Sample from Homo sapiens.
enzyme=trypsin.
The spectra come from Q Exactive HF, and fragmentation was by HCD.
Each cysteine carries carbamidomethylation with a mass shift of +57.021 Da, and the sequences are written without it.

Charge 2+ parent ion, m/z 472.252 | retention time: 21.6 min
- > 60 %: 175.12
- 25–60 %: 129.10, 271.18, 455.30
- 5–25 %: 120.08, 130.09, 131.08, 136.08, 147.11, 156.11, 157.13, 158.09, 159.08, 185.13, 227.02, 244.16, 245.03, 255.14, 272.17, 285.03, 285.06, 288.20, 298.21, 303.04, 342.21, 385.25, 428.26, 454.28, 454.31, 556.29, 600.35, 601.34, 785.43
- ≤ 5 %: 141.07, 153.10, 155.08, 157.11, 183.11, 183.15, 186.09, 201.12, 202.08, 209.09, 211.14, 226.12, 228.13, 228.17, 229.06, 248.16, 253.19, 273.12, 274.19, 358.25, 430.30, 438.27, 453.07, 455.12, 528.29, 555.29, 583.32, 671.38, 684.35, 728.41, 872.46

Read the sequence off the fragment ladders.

Precursor (2+) at m/z 472.252: neutral mass 942.489 Da.

Here is the y series, read from the C-terminus and starting from water plus a proton (19.018):
y1 175.12: +156.10 = R
y2 288.20: +113.08 = L/I
y3 385.25: +97.05 = P
y5 600.35: +215.10 = a gap (could be N + T, or Q + S, in either order)
y6 671.38: +71.03 = A
y7 728.41: +57.03 = G
y8 785.43: +57.02 = G
y9 872.46: +87.03 = S
Last y ion to MH+: 71.04 = A

Here is the b series, read from the N-terminus and starting from a proton (1.007):
b2 159.08: +158.07 = a gap (could be A + S, or G + T, in either order)
b? 273.12: +114.04 = possibly N, or G + G

Together the steps give ASGGA<215.10>PLR, with each open stretch written as its mass. Leu and Ile weigh the same, so both are written L.

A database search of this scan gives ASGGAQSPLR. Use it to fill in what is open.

215.10: QS, 215.091 by calculation
The peptide's calculated mass is 942.488 Da.

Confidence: confident
Annotated peaks: 131.08: a2; 141.07: b2-H2O; 157.11: y1-H2O; 158.09: y1-NH3; 159.08: b2; 175.12: y1; 183.15: PL-CO internal; 186.09: GGA internal; 202.08: SGG internal; 211.14: PL internal; 271.18: y2-NH3; 273.12: b4; 288.20: y2; 385.25: y3; 454.28: y4-H2O; 583.32: y5-NH3; 600.35: y5; 671.38: y6; 728.41: y7; 785.43: y8; 872.46: y9